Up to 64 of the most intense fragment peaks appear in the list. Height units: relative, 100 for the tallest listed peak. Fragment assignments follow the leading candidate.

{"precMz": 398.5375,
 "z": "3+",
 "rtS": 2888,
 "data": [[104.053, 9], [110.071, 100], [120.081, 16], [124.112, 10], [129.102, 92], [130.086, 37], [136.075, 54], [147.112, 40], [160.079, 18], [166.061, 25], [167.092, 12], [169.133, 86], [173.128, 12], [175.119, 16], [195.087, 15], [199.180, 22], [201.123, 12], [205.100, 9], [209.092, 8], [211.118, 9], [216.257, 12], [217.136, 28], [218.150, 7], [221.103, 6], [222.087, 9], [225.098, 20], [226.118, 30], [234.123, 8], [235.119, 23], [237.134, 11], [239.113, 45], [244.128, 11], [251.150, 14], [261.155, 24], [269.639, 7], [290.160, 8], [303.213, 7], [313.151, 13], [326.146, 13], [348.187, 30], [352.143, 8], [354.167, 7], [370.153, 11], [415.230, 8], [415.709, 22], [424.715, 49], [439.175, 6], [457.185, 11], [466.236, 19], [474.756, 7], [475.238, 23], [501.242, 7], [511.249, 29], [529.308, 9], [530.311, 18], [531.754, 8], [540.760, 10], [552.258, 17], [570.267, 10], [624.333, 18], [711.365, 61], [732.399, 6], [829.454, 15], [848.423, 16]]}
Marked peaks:
147.112 y_1 +K
261.155 y_2 +N
348.187 y_3 +S
511.249 y_4 +Y
624.333 y_5 +L
711.365 y_6 +S
848.423 y_7 +H
424.715 y_7++
475.238 y_8++ +T
540.760 y_9++ +M
570.267 b_5
129.102 y_1-H2O
130.086 y_1-NH3
244.128 y_2-NH3
415.709 y_7-H2O++
466.236 y_8-H2O++
531.754 y_9-H2O++
552.258 b_5-H2O
217.136 a_2
173.128 int SL-CO
201.123 int SL
211.118 int TH-CO
221.103 int TH-H2O
225.098 int HS
239.113 int TH
326.146 int THS
352.143 int MTH-H2O
370.153 int MTH
457.185 int MTHS
501.242 int HSLY
104.053 imm(M)
110.071 imm(H)
136.075 imm(Y)
Likeliest peptide: LMTHSLYSNK [99%]
Modified residues: none | Elemental formula: C52H84N14O16S | Intensity explained: 65% | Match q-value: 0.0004 | Precursor neutral mass: 1192.591 Da | Order not fixed by the main ion series: none

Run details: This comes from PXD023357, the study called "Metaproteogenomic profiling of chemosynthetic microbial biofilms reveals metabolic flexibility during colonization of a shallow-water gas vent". Experimental condition: organism: microbial mat metagenome (Epsilon- and Gammaproteobacteria); material: filamentous microbial biofilm; setting: shallow-water marine gas vent, about 3 m depth; extract: total protein, Laemmli buffer and urea, in-gel trypsin digest; method: label-free nanoLC-MS/MS, C18, Q Exactive HF, data-dependent acquisition. Enzyme: trypsin.